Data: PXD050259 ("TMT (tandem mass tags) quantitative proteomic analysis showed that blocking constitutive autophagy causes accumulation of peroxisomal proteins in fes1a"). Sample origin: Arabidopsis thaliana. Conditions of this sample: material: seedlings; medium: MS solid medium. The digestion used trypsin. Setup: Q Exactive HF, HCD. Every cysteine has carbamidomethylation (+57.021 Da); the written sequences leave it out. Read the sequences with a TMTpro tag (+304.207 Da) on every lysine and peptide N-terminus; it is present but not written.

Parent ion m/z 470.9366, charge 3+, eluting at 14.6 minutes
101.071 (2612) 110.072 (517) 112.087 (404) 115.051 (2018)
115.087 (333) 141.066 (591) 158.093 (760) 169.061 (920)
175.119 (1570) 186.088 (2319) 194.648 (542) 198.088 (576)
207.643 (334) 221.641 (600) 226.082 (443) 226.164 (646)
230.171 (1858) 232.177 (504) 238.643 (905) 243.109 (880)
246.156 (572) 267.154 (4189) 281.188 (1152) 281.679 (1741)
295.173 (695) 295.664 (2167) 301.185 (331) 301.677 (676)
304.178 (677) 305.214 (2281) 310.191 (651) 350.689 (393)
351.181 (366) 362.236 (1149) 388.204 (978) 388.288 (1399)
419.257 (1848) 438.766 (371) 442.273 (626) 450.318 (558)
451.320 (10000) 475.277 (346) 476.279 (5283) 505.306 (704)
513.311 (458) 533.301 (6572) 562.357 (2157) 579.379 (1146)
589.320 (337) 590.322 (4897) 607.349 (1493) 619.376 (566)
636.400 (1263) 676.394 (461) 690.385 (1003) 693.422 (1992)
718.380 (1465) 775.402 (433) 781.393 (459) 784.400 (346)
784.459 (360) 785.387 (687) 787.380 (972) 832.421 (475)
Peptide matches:
  GGGGGQGGQK: 99%
Modified residues: only the fixed ones
Elemental formula: C46[13C]14H101N15[15N]4O19
Mass error: +0.5 ppm
Intensity explained: 64%
Bonds covered: 9 of 9
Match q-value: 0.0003
Measured neutral mass: 1409.788 Da
Ions assigned:
- 101.071: imm(Q)
- 115.051: internal GG
- 158.093: internal GQ-CO
- 186.088: internal GQ
- 226.164: y1++
- 243.109: internal GGQ
- 281.679: y2-NH3++
- 305.214: tag ion
- 310.191: y3-NH3++
- 362.236: b1
- 419.257: b2
- 451.320: y1
- 476.279: b3
- 505.306: a4
- 533.301: b4
- 562.357: y2-NH3
- 579.379: y2
- 590.322: b5
- 619.376: y3-NH3
- 636.400: y3
- 676.394: y4-NH3
- 690.385: a6
- 693.422: y4
- 718.380: b6
- 775.402: b7
- 832.421: b8